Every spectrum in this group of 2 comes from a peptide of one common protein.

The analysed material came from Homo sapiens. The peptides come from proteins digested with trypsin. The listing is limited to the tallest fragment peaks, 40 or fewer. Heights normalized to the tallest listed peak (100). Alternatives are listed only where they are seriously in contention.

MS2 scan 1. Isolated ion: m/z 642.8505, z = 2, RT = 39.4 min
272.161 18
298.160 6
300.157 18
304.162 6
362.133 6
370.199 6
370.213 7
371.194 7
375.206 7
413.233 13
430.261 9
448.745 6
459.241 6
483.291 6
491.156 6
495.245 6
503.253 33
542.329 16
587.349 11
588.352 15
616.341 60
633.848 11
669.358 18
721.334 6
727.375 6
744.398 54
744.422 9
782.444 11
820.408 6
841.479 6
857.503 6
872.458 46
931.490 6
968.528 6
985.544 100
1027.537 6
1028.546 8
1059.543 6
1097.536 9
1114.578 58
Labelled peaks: y2 = 304.162; y3 = 375.206; y4 = 503.253; y5 = 616.341; y6 = 744.398; y7 = 872.458; y8 = 985.544; y9 = 1114.578; b2 = 300.157; b3 = 413.233; b5 = 669.358; b6 = 782.444; y6-NH3 = 727.375; y8-NH3 = 968.528; a2 = 272.161; prec-H2O^2 = 633.848; internal-ELQ = 371.194; internal-LQQL = 483.291
Likeliest peptide: [+57.0215]-LELQQLQAER
Probability correct: 0.85
Other contenders: something else (prob. 0.15)

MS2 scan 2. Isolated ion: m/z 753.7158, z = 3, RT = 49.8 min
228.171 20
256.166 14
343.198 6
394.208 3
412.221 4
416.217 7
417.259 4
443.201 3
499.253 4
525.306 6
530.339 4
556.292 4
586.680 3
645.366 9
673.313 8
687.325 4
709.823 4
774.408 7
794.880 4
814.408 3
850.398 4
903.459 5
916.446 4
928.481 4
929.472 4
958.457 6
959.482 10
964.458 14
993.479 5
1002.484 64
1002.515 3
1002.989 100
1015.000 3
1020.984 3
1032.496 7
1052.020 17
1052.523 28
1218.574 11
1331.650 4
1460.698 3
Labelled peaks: y3 = 417.259; y4 = 530.339; y5 = 645.366; y6 = 774.408; y7 = 903.459; y8 = 1032.496; y9 = 1218.574; y10 = 1331.650; y11 = 1460.698; y12^2 = 794.880; y16^2 = 1002.484; y17^2 = 1052.020; b2 = 256.166; b3 = 343.198; b8 = 928.481; y13-NH3^2 = 850.398; y16-H2O^2 = 993.479; b4-H2O = 412.221; b5-H2O = 525.306; a2 = 228.171; internal-SSLQ = 416.217; internal-LQQE = 499.253; y16^2 iso1 = 1002.989; y17^2 iso1 = 1052.523
Likeliest peptide: [+57.0215]-VVSSLQQEIWEEEDLNRK
Probability correct: 0.85
Other contenders: something else (prob. 0.15)

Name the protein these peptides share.
Nestin (NES, P48681).